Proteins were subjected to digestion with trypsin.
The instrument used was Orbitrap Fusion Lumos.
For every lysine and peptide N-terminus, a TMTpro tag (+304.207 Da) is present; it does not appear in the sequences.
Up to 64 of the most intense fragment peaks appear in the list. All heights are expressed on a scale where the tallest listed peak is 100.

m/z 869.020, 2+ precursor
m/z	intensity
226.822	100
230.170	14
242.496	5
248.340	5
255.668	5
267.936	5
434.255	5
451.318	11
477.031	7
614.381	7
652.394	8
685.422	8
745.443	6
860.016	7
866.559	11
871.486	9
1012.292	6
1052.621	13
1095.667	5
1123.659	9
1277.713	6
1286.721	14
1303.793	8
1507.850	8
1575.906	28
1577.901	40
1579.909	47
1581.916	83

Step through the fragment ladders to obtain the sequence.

Precursor m/z 869.020, charge 2+, neutral mass 1736.025 Da.

y ladder, starting at 19.018 for water plus a proton, read from the C-terminus:
y1 451.318: +432.300 = K(+304.21)
y2 614.381: +163.063 = Y
y3 685.422: +71.041 = A
y(n) 871.486: +186.064 = possibly W, or A + D, or E + G (order not shown)
y(n) 1303.793: +432.307 = K(+304.21)
MH+ exceeds the last y ion by 433.24, corresponding to E with the terminal +304.21

Beginning at a proton (1.007), read the b ions from the N-terminus:
b1 434.255: +433.248 = E with the terminal +304.21
b2 866.559: +432.304 = K(+304.21)
b(n) 1052.621: +186.062 = possibly W, or A + D, or E + G (order not shown)
b(n) 1123.659: +71.038 = A
b(n) 1286.721: +163.062 = Y
The whole peptide (MH+ - H2O) lies 432.30 above the last b ion, matching K(+304.21)

Reading, N- to C-terminus: EK[186.062]AYK (unresolved stretches are given as masses).

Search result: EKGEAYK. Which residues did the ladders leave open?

186.062 Da is GE, whose residues add up to 186.064.
Calculated mass 1736.029 Da; observed 1736.025 Da.

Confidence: very strong
Peak assignments: y1 = 451.318; y2 = 614.381; y3 = 685.422; y5 = 871.486; y6 = 1303.793; y6^2 = 652.394; b1 = 434.255; b2 = 866.559; b4 = 1052.621; b5 = 1123.659; b6 = 1286.721; a5 = 1095.667; p-H2O^2 = 860.016